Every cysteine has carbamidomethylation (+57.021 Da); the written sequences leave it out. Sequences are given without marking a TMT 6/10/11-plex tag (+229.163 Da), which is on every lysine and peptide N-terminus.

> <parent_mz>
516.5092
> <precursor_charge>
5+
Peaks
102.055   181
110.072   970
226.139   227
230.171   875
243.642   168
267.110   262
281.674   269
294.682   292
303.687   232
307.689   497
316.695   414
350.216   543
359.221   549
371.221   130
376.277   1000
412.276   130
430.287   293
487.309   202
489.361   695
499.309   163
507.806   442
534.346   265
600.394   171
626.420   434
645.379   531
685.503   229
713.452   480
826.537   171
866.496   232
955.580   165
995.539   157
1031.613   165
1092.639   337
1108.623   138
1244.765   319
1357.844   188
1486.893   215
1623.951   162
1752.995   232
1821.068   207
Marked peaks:
376.277 → y1
489.361 → y2
626.420 → y3
713.452 → y4
826.537 → y5
955.580 → y6
1092.639 → y7
1821.068 → y11
1031.613 → y13^2+
430.287 → b2
645.379 → b4
1244.765 → b7
1357.844 → b8
1486.893 → b9
1623.951 → b10
1752.995 → b11
412.276 → b2-H2O
499.309 → b3-H2O
267.110 → internal-EH
487.309 → internal-EK
600.394 → internal-IEK
102.055 → imm. E
110.072 → imm. H
230.171 → cleaved tag
Putative peptide: LSSQIEKLEHEISHLK - 0.99
Modified residues: only the fixed ones | Elemental formula: C107[13C]12H199N26[15N]3O33 | Calculated mass: 2577.5099 Da | Intensity explained: 64% | Species: Homo sapiens | Order not fixed by the main ion series: L1-S2, E6-K7

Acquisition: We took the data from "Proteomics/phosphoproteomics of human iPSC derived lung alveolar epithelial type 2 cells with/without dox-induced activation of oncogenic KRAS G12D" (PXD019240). Sampled organism(s): Homo sapiens. Sample details: strain: iPSC line with NKX2-1 GFP and SFTPC tdTomato reporters; material: iPSC-derived alveolar epithelial type 2 cells; genotype: doxycycline-inducible KRAS G12D in AAVS1; extract: whole proteome; tmt mix: doxycycline vs vehicle. Digestion of the proteins employed trypsin. Measured on Q Exactive HF-X. Multiply charged fragments may be listed at their singly charged m/z, since the data were charge-deconvoluted.